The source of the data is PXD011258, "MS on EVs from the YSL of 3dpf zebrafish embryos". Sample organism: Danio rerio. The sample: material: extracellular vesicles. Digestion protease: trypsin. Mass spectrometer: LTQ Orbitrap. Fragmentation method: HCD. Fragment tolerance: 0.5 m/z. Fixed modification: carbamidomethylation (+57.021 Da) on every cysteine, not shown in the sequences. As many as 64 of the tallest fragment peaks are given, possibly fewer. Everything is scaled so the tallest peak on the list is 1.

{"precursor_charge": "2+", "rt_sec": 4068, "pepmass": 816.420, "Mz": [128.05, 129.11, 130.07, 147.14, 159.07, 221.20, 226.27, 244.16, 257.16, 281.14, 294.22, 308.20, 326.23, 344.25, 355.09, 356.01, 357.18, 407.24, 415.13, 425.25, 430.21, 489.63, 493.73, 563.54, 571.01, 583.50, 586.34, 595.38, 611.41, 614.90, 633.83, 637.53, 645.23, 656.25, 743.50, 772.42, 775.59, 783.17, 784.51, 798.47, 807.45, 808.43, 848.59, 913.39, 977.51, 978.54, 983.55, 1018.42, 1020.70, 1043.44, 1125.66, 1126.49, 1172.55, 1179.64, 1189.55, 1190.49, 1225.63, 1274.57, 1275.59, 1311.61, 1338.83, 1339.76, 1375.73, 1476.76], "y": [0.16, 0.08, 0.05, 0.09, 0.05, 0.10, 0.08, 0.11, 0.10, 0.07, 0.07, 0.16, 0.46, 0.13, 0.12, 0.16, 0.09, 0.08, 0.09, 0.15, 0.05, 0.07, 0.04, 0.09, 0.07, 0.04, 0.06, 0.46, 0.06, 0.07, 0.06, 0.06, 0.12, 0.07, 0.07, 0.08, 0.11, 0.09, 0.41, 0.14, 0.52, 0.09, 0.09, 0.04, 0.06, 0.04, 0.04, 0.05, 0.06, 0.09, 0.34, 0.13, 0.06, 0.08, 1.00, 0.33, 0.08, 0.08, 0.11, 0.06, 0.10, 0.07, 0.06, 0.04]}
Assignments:
147.14: y1 +K
294.22: y2 +M(ox)
407.24: y3 +L
848.59: y7
977.51: y8 +E
1189.55: y10 +PD
595.38: y10^2
645.23: y11^2 +V
1375.73: y12 +S
1476.76: y13 +T
257.16: b2 +(ac)-LT
344.25: b3 +S
784.51: b7
1225.63: b11
1338.83: b12 +L
743.50: b13^2 +M(ox)
1172.55: y10-17
586.34: y10-18^2
326.23: b3-18
425.25: b4-18
637.53: b6-18
128.05: a1
415.13: a4
807.45: prec-18^2
978.54: y8+i
1190.49: y10+i
1339.76: b12+i
Rank 1: (ac)-LTSVPDEGREVLM(ox)K (probable)
Modifications: acetylation on the N-terminus and oxidation on M13 | Chemical formula: C69H118N18O25S | Intensity explained: 60% | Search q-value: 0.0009 | From protein: Apolipoprotein Bb, tandem duplicate 1 isoform X1 (apobb.1, A0A8M2B7H0) | Residues: 514-527 | Taxon: Danio rerio | Precursor neutral mass: 1630.825 Da | Stretches of unproven order: P5-D6, G8-V11